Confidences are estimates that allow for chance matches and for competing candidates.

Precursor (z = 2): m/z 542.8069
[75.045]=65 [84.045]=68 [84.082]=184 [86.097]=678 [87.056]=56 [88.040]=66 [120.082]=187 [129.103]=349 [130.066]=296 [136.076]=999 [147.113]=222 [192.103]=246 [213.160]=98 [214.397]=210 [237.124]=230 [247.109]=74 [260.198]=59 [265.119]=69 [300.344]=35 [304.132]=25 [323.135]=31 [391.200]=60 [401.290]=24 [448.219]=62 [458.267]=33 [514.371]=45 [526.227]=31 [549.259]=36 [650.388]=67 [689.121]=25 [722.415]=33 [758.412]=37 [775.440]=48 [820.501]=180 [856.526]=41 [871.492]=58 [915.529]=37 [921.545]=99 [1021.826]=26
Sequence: YTGINYLLK
Assignment confidence: 0.99
Calculated mass: 1083.5964 Da | Bonds covered: 5 of 8 | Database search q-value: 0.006 | Taxon: Plasmodium falciparum | Precursor neutral mass: 1083.599 Da | Order taken from the database: G3-I4, N5-L7
Explained peaks: Y immonium (136.08), L/I immonium (86.10), y1-18 (129.10), a2 (237.12), y1 (147.11), K-17 immonium (84.08), y7 (820.50), y8 (921.55), b2-18 (247.11), b2 (265.12), y5 (650.39), internal-GINY (448.22), internal-INY (391.20), y2 (260.20), N immonium (87.06), b3-18 (304.13)

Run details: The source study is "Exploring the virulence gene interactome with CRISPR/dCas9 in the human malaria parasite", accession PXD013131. Source organism: Plasmodium falciparum 3D7. Formaldehyde cross-linked ring-stage parasites, nuclear chromatin sonicated, anti-HA immunoprecipitation of dCas9-3HA, on-bead trypsin/LysC digestion, C18 StageTip desalting; nanoLC-MS/MS data-dependent label-free on Q Exactive HF-X. Sample conditions: strain: 3D7. The digesting enzyme was trypsin. Instrument: Q Exactive HF-X; fragmentation: HCD.